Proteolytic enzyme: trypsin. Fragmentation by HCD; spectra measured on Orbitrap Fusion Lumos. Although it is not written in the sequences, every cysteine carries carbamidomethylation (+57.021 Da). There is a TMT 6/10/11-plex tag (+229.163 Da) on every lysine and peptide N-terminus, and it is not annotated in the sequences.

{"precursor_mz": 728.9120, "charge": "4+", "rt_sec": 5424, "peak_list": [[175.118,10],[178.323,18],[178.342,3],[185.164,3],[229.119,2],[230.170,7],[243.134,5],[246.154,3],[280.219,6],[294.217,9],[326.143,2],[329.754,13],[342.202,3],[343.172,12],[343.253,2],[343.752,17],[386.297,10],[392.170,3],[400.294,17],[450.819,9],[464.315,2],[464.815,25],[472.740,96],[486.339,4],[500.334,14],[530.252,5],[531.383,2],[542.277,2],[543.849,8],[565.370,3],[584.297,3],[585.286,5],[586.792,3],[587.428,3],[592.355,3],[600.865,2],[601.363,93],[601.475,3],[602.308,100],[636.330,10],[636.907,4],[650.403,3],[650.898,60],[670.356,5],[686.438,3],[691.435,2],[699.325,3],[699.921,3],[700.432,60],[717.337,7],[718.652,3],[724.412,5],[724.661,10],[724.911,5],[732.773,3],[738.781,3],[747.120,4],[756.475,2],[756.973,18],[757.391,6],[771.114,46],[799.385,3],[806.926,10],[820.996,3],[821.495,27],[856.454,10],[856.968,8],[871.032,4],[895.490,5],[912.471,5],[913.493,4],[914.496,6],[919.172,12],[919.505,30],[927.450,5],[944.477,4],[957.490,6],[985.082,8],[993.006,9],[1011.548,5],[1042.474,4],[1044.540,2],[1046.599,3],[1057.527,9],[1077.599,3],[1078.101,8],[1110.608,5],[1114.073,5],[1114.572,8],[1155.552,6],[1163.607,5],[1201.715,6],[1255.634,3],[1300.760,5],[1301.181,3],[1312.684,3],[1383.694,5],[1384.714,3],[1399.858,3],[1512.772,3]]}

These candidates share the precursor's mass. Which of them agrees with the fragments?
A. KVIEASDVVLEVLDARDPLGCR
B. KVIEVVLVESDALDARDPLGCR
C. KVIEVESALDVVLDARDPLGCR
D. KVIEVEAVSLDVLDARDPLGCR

Answer: A, KVIEASDVVLEVLDARDPLGCR. Looking at matched b and y ions, we get 35 for A, 22 for B, 24 for C and 24 for D.

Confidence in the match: 99%
Assigned peaks: y1 175.12, y3 392.17, y5 602.31, y6 717.34, y8 944.48, y8^2 472.74, y9^2 530.25, y10^2 586.79, y11^2 636.33, y13^2 757.39, y14^2 806.93, y15^2 856.45, y17^2 957.49, y18^2 993.01, y19^2 1057.53, y20^2 1114.07, y21^2 1163.61, b1 587.43, b1^2 294.22, b2^2 343.75, b3^2 400.29, b4^2 464.82, b5^2 500.33, b6^2 543.85, b7 1201.72, b7^2 601.36, b8^2 650.90, b9 1399.86, b9^2 700.43, b10^2 756.97, b11^2 821.50, b12^2 871.03, b14^2 985.08, b16^3 732.77, b17^3 771.11, y5-NH3 585.29, y6-H2O 699.33, y8-NH3 927.45, y9-NH3 1042.47, y10-NH3 1155.55, b7-H2O^2 592.36, p-H2O^4 724.41, p-NH3^4 724.66, int(EV) 229.12, int(IE) 243.13, int(VIE) 342.20, int(DAR) 343.17, cleaved tag 230.17, p-NH3^4 13C 724.91, y20^2 13C 1114.57